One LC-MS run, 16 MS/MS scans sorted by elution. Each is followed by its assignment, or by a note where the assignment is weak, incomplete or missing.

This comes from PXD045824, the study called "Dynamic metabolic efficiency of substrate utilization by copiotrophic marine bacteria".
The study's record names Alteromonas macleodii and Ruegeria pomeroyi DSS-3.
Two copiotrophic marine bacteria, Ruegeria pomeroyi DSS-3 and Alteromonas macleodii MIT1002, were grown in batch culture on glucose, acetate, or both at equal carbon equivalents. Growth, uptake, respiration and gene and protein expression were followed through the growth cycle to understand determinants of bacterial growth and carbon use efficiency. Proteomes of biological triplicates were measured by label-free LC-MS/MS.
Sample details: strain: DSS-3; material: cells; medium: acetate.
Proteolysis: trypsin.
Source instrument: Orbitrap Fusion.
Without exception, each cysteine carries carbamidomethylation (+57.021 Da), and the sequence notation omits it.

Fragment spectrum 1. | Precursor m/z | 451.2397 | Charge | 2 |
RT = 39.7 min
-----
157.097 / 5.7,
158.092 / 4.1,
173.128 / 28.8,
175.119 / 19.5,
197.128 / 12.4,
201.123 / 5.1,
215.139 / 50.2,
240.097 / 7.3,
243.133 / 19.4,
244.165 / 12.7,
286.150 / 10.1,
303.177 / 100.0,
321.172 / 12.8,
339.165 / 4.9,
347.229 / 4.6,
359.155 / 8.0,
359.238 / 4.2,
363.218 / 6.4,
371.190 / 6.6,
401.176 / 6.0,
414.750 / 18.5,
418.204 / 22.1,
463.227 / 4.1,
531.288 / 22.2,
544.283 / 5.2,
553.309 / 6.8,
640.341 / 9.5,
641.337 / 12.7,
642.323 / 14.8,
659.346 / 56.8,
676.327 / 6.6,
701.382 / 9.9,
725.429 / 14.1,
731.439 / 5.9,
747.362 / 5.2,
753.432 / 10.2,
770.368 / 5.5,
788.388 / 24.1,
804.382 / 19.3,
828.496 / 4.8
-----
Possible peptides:
  LEQIDQR: 99%
Taxon: Ruegeria pomeroyi
What each peak is: 158.092 = y_1-NH3, 175.119 = y_1, 215.139 = a_2, 243.133 = b_2, 286.150 = y_2-NH3, 303.177 = y_2, 321.172 = y_5-H2O++, 371.190 = b_3, 401.176 = y_3-NH3, 418.204 = y_3, 531.288 = y_4, 641.337 = y_5-H2O, 642.323 = y_5-NH3, 659.346 = y_5, 788.388 = y_6
Another precursor seems to contribute: APIRDSLK, 2+, precursor 450.27. Ions: 347.229 = y_3, 553.309 = b_5, 640.341 = b_6, 731.439 = y_6, 828.496 = y_7

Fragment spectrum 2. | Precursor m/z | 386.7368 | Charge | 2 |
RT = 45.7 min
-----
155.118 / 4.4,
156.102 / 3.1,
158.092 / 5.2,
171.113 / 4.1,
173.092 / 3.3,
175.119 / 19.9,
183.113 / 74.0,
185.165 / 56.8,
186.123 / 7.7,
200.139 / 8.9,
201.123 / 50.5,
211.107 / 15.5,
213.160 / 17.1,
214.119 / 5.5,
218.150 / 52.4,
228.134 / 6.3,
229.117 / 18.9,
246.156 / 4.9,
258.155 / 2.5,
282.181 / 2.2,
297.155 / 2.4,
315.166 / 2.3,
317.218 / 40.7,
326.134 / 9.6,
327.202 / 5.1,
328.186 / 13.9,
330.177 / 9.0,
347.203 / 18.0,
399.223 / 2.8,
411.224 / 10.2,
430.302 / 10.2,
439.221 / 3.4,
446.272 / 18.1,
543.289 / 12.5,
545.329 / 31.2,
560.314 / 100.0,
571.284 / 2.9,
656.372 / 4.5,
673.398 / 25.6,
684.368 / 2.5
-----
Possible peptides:
  VLNVTAR: 99%
Taxon: Ruegeria pomeroyi
What each peak is: 158.092 = y_1-NH3, 173.092 = int TA, 175.119 = y_1, 183.113 = int VT-H2O, 185.165 = a_2, 186.123 = int NV-CO, 200.139 = int LN-CO, 201.123 = int VT, 213.160 = b_2, 214.119 = int NV, 228.134 = int LN, 246.156 = y_2, 297.155 = int NVT-H2O, 315.166 = int NVT, 327.202 = b_3, 330.177 = y_3-NH3, 347.203 = y_3, 446.272 = y_4, 543.289 = y_5-NH3, 560.314 = y_5, 656.372 = y_6-NH3, 673.398 = y_6

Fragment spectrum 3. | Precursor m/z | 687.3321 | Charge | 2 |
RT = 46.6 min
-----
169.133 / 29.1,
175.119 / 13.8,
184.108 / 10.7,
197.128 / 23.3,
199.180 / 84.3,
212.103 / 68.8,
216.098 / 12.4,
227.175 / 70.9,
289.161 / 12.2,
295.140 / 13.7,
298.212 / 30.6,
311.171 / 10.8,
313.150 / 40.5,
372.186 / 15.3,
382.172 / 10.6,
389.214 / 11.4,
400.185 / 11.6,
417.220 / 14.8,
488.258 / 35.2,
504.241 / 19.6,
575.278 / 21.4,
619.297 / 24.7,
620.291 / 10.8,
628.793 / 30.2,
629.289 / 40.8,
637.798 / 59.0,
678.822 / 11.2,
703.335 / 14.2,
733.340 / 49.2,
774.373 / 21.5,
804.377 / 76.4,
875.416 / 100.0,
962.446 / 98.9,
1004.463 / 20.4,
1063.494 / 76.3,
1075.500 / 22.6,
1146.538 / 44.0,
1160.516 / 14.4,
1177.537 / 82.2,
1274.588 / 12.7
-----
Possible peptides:
  VPNTSAANMAQNR: 99%
Taxon: Ruegeria pomeroyi
What each peak is: 169.133 = a_2, 175.119 = y_1, 184.108 = int PN-CO, 197.128 = b_2, 212.103 = int PN, 216.098 = int NT, 289.161 = y_2, 295.140 = int PNT-H2O, 311.171 = b_3, 313.150 = int PNT, 400.185 = int PNTS, 417.220 = y_3, 488.258 = y_4, 619.297 = y_5, 628.793 = y_12-H2O++, 629.289 = y_12-NH3++, 637.798 = y_12++, 678.822 = p-NH3++, 733.340 = y_6, 804.377 = y_7, 875.416 = y_8, 962.446 = y_9, 1063.494 = y_10, 1160.516 = y_11-NH3, 1177.537 = y_11, 1274.588 = y_12
Another precursor seems to contribute: ILAAETAQADQNK, 2+, precursor 686.85. Ions: 227.175 = b_2, 298.212 = b_3, 389.214 = y_3, 504.241 = y_4, 575.278 = y_5, 703.335 = y_6, 774.373 = y_7, 1004.463 = y_9, 1075.500 = y_10, 1146.538 = y_11

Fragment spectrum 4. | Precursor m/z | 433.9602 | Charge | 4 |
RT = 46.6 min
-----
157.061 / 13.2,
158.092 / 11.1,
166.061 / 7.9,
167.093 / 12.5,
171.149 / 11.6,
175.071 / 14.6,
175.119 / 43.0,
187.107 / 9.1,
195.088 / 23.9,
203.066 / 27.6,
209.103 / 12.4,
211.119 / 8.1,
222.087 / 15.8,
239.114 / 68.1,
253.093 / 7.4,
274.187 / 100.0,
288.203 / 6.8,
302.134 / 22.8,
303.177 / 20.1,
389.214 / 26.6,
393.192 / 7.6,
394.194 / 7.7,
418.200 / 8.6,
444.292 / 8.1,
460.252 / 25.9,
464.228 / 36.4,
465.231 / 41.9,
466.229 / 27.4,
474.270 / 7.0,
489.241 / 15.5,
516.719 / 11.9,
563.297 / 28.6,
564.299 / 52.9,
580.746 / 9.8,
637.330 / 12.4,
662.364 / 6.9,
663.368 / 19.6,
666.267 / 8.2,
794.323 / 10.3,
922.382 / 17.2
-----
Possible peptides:
  THPVGCHDQAGLADVR: 99%
Taxon: Ruegeria pomeroyi
What each peak is: 158.092 = y_1-NH3, 175.119 = y_1, 211.119 = a_2, 239.114 = b_2, 253.093 = int HD, 274.187 = y_2, 389.214 = y_3, 460.252 = y_4, 464.228 = y_9-NH3++, 516.719 = b_9++, 580.746 = b_11++, 666.267 = int PVGCHD

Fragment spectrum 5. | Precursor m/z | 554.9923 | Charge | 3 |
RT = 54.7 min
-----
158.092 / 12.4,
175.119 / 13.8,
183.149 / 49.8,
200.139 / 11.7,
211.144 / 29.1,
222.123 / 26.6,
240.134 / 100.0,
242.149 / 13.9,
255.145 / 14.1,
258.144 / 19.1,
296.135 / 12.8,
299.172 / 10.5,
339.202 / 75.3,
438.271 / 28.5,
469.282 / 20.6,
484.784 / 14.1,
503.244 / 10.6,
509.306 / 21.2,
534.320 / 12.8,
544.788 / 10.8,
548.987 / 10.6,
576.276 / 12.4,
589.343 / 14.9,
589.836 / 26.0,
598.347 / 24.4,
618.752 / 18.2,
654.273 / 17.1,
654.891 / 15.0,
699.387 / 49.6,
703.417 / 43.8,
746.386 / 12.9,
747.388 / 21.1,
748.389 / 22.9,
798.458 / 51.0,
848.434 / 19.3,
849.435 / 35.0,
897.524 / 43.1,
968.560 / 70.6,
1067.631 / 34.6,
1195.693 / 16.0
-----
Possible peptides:
  EKPLQVAVVGRPNAGK: 99%
Taxon: Ruegeria pomeroyi
What each peak is: 183.149 = int PL-CO, 211.144 = int PL, 240.134 = b_2-H2O, 242.149 = int LQ, 258.144 = b_2, 299.172 = int QVA, 339.202 = b_6-H2O++, 438.271 = int PLQV, 469.282 = y_14+++, 484.784 = y_10++, 509.306 = int PLQVA, 534.320 = y_11++, 548.987 = p-H2O+++, 589.836 = y_12-NH3++, 598.347 = y_12++, 654.891 = y_13++, 699.387 = y_7, 703.417 = y_14++, 798.458 = y_8, 897.524 = y_9, 968.560 = y_10, 1067.631 = y_11, 1195.693 = y_12

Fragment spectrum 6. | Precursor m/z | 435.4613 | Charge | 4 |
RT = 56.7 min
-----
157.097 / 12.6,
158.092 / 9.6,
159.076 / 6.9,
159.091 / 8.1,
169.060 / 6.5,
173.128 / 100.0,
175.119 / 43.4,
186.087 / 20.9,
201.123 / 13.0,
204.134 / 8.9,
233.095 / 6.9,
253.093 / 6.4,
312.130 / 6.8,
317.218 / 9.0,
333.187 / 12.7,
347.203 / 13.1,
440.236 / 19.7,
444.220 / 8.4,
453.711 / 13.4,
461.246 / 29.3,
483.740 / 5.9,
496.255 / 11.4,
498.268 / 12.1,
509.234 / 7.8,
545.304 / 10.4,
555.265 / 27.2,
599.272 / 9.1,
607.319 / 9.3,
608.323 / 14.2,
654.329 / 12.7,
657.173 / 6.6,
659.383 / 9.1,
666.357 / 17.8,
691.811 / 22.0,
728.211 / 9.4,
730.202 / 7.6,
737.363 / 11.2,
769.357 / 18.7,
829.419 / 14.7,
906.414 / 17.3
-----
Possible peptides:
  SIGVGQYQHDVDQHR: 99%
Taxon: Ruegeria pomeroyi
What each peak is: 157.097 = int GV, 158.092 = y_1-NH3, 173.128 = a_2, 175.119 = y_1, 186.087 = int GQ, 201.123 = b_2, 253.093 = int HD, 440.236 = y_3, 453.711 = y_7++, 555.265 = y_4, 599.272 = y_9++, 654.329 = y_5, 691.811 = y_11++, 769.357 = y_6, 906.414 = y_7

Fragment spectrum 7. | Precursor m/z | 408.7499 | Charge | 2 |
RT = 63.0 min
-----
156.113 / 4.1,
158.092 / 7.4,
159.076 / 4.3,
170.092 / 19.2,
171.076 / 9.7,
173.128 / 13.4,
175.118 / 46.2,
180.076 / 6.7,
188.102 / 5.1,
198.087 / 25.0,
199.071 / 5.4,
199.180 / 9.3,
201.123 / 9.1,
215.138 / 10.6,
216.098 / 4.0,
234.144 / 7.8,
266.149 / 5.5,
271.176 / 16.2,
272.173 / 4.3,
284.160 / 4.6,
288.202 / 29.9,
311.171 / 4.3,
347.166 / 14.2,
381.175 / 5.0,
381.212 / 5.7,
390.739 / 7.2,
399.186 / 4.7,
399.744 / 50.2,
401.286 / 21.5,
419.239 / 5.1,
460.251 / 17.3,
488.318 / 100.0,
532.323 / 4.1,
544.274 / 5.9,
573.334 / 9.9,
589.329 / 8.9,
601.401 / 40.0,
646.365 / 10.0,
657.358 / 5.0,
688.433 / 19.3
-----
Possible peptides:
  QSISIIR: 99%
Taxon: Ruegeria pomeroyi
What each peak is: 158.092 = y_1-NH3, 173.128 = int SI-CO, 175.118 = y_1, 188.102 = a_2, 198.087 = b_2-H2O, 199.071 = b_2-NH3, 201.123 = int SI, 216.098 = b_2, 271.176 = y_2-NH3, 288.202 = y_2, 311.171 = b_3-H2O, 399.186 = b_4-NH3, 399.744 = p-H2O++, 401.286 = y_3, 488.318 = y_4, 601.401 = y_5, 688.433 = y_6

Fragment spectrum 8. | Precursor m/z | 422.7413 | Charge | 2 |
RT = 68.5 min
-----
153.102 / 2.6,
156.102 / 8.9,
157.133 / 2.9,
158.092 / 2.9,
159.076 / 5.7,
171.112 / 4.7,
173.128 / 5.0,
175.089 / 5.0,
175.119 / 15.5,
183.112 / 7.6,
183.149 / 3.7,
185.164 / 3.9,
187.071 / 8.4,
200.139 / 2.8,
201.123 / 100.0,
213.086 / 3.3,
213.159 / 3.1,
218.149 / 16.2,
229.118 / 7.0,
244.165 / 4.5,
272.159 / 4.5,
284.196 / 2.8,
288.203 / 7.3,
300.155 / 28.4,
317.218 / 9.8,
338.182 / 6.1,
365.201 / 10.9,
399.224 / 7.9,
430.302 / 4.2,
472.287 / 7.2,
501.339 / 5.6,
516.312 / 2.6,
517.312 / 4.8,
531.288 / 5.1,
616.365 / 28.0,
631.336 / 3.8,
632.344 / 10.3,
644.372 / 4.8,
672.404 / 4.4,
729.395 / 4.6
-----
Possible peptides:
  DIDALVAK: 99%
Taxon: Ruegeria pomeroyi
What each peak is: 159.076 = int DA-CO, 171.112 = int VA, 185.164 = int LV-CO, 187.071 = int DA, 200.139 = y_2-H2O, 201.123 = a_2, 213.159 = int LV, 218.149 = y_2, 229.118 = b_2, 284.196 = int ALV, 300.155 = int IDA, 317.218 = y_3, 399.224 = int DALV, 430.302 = y_4, 501.339 = y_5, 616.365 = y_6

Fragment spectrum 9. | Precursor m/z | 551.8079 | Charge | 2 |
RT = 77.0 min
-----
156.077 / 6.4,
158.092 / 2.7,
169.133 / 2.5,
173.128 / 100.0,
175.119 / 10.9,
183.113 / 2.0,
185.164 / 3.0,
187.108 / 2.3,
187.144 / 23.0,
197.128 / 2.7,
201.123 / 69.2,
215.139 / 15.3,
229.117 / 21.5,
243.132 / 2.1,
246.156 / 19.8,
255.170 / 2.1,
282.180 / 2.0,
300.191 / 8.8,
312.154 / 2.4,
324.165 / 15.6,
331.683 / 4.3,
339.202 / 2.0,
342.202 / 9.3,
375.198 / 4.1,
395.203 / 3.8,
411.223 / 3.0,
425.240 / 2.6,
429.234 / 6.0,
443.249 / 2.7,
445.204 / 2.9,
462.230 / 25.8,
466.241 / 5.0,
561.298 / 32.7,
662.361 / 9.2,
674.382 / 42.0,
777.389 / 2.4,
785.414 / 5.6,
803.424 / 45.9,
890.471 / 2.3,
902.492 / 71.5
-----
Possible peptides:
  TVVELVSEAR: 99%
Taxon: Ruegeria pomeroyi
What each peak is: 158.092 = y_1-NH3, 173.128 = a_2, 175.119 = y_1, 183.113 = b_2-H2O, 187.108 = int VS, 201.123 = b_2, 215.139 = int EL-CO, 229.117 = int VE, 243.132 = int EL, 246.156 = y_2, 282.180 = b_3-H2O, 300.191 = b_3, 342.202 = int VEL, 375.198 = y_3, 411.223 = b_4-H2O, 429.234 = b_4, 445.204 = y_4-NH3, 462.230 = y_4, 561.298 = y_5, 674.382 = y_6, 785.414 = y_7-H2O, 803.424 = y_7, 902.492 = y_8

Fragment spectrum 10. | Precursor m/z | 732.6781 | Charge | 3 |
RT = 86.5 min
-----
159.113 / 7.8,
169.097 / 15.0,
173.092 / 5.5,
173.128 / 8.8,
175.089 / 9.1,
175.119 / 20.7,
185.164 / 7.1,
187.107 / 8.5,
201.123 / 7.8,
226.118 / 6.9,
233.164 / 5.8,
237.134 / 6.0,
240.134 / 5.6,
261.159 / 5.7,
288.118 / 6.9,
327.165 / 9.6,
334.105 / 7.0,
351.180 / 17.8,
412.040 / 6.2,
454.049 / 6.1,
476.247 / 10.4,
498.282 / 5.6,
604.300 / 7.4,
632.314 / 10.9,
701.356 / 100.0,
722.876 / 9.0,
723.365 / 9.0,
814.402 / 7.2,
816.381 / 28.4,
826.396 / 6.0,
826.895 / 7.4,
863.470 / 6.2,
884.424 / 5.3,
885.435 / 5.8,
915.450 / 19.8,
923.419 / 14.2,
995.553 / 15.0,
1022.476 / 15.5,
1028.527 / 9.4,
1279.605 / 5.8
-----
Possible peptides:
  AMSTAINSDGGYLVDPQTAER: 90%
Taxon: Ruegeria pomeroyi
What each peak is: 173.092 = int TA, 175.089 = a_2, 175.119 = y_1, 226.118 = int PQ, 327.165 = int PQT, 351.180 = y_6++, 476.247 = y_4, 604.300 = y_5, 701.356 = y_6, 816.381 = y_7, 915.450 = y_8, 1028.527 = y_9

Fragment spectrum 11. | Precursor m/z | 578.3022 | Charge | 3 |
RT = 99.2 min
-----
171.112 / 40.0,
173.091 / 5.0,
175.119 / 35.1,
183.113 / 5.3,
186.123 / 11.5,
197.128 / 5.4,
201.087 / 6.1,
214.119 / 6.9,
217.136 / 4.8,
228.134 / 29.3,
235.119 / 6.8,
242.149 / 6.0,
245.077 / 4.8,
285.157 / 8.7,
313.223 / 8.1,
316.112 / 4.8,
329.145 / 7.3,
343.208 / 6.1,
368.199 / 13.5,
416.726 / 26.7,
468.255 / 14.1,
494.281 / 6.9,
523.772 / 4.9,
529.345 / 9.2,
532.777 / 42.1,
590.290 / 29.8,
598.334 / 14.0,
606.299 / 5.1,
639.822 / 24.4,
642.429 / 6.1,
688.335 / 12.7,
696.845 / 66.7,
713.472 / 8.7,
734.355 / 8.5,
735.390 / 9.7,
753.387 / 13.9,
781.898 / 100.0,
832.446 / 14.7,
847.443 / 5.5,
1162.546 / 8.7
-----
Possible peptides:
  GLGLNVDEALQEYRR: 99%
Taxon: Ruegeria pomeroyi
What each peak is: 171.112 = b_2, 173.091 = int EA-CO, 175.119 = y_1, 186.123 = int NV-CO, 201.087 = int EA, 214.119 = int NV, 228.134 = b_3, 242.149 = int LQ, 245.077 = int DE, 285.157 = int GLN, 316.112 = int DEA, 329.145 = int NVD, 468.255 = y_7++, 494.281 = y_3, 523.772 = y_8-H2O++, 532.777 = y_8++, 590.290 = y_9++, 606.299 = y_4-NH3, 639.822 = y_10++, 688.335 = y_11-NH3++, 696.845 = y_11++, 734.355 = y_5-NH3, 753.387 = y_12++, 781.898 = y_13++, 847.443 = y_6-NH3, 1162.546 = y_9-NH3

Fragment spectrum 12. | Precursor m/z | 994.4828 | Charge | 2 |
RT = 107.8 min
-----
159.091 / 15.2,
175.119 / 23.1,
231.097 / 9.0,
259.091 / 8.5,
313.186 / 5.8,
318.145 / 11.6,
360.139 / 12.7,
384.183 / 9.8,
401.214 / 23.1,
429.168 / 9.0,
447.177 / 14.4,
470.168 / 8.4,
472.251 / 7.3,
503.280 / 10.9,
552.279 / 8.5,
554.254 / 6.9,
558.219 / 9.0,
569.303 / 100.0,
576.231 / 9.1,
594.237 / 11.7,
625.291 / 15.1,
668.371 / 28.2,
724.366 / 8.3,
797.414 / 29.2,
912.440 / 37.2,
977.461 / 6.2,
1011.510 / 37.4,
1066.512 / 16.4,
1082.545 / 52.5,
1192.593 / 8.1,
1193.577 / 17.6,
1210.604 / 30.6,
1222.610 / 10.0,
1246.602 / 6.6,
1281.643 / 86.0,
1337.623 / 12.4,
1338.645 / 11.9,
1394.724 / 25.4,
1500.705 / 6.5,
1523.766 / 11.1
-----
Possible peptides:
  FSTEEIAQAVDEVPAPER: 99%
Taxon: Ruegeria pomeroyi
What each peak is: 175.119 = y_1, 231.097 = int TE, 259.091 = int EE, 313.186 = int IAQ, 318.145 = b_3-H2O, 360.139 = int TEE, 384.183 = y_3-NH3, 401.214 = y_3, 472.251 = y_4, 552.279 = y_5-NH3, 569.303 = y_5, 576.231 = b_5-H2O, 594.237 = b_5, 668.371 = y_6, 797.414 = y_7, 912.440 = y_8, 977.461 = b_9, 1011.510 = y_9, 1082.545 = y_10, 1192.593 = y_11-H2O, 1193.577 = y_11-NH3, 1210.604 = y_11, 1281.643 = y_12, 1394.724 = y_13, 1523.766 = y_14

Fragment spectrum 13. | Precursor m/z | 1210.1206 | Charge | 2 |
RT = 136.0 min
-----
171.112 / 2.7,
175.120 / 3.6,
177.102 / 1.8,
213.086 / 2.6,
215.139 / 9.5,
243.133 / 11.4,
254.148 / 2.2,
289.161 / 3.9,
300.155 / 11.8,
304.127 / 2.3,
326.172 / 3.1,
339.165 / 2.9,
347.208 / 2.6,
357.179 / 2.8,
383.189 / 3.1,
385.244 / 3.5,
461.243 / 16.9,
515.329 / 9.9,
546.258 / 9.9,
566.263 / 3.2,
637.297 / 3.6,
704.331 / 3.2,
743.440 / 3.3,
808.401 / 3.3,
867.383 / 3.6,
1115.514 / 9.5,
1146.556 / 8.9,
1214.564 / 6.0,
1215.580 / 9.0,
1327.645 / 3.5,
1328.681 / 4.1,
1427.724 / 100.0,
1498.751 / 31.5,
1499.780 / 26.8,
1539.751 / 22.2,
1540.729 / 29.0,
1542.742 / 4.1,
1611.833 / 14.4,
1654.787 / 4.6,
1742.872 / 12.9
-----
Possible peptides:
  IELGTYMLAPAICGGEVELLGGR: 90%
Taxon: Ruegeria pomeroyi
What each peak is: 171.112 = int LG, 175.120 = y_1, 215.139 = a_2, 243.133 = b_2, 289.161 = y_3, 515.329 = y_5, 743.440 = y_7, 808.401 = b_7, 1146.556 = y_11, 1427.724 = y_14, 1498.751 = y_15, 1611.833 = y_16, 1742.872 = y_17
Another precursor seems to contribute: IEGIGFFDPDIVTFYGADGTGAR, 2+, precursor 1209.59. Ions: 300.155 = b_3, 461.243 = y_5, 704.331 = y_8, 1115.514 = y_11

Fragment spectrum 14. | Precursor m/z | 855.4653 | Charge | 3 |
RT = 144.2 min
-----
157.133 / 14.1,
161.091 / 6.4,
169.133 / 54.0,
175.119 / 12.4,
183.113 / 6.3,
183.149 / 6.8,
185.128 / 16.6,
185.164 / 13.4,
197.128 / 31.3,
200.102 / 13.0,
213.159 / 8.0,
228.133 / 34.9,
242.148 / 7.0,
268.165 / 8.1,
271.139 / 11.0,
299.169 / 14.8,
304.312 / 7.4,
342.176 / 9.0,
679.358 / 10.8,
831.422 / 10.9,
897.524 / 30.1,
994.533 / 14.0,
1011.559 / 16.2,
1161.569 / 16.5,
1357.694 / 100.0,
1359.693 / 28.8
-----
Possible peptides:
  IAMQLLNLNPVPVAWEETLDGLK: 60%
What each peak is: 157.133 = a_2, 169.133 = int PV-CO, 185.128 = b_2, 197.128 = int PV, 228.133 = int LN, 242.148 = int QL, 268.165 = int PVA, 342.176 = int NLN, 679.358 = y_12++, 897.524 = b_8, 994.533 = b_9-NH3, 1011.559 = b_9, 1161.569 = y_10, 1357.694 = y_12

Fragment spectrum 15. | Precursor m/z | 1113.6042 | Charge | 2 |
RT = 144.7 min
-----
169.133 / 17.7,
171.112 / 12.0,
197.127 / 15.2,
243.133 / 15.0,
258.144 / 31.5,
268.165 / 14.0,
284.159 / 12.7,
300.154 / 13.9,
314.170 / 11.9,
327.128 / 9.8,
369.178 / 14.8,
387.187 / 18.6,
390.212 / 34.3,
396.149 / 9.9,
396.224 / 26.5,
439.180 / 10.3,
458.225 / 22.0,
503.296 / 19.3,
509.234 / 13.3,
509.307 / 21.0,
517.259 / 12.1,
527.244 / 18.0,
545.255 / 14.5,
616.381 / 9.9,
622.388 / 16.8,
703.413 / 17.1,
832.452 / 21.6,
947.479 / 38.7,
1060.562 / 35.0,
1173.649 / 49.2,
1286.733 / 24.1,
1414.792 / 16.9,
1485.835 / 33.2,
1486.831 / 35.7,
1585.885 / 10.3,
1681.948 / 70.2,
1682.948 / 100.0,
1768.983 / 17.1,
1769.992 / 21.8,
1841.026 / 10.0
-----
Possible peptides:
  SGLEASPVAQILIDESLLGWK: 99%
Taxon: Ruegeria pomeroyi
What each peak is: 169.133 = int PV-CO, 171.112 = int GL, 197.127 = int PV, 243.133 = int LE, 258.144 = b_3, 268.165 = int PVA, 284.159 = int SPV, 300.154 = int GLE, 314.170 = int LEA, 369.178 = b_4-H2O, 387.187 = b_4, 390.212 = y_3, 396.224 = int PVAQ, 458.225 = b_5, 503.296 = y_4, 509.307 = int PVAQI, 517.259 = a_6, 527.244 = b_6-H2O, 545.255 = b_6, 616.381 = y_5, 622.388 = int PVAQIL, 703.413 = y_6, 832.452 = y_7, 947.479 = y_8, 1060.562 = y_9, 1173.649 = y_10, 1286.733 = y_11, 1414.792 = y_12, 1485.835 = y_13, 1486.831 = y_13 isotope, 1681.948 = y_15, 1682.948 = y_15 isotope, 1768.983 = y_16, 1769.992 = y_16 isotope

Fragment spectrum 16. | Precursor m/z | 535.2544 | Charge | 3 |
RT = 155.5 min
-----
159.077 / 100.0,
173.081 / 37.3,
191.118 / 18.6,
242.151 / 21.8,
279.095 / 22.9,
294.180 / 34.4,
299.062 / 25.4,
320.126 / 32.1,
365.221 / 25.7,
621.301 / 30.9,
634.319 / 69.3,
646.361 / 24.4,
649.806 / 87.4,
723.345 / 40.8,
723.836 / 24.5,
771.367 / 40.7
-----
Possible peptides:
  SAFGDLNQHGPDAFK: 99%
Taxon: Ruegeria pomeroyi
What each peak is: 159.077 = b_2, 294.180 = y_2, 320.126 = int FGD, 365.221 = y_3, 621.301 = y_11++, 634.319 = y_6, 649.806 = y_12++, 723.345 = y_13++, 771.367 = y_7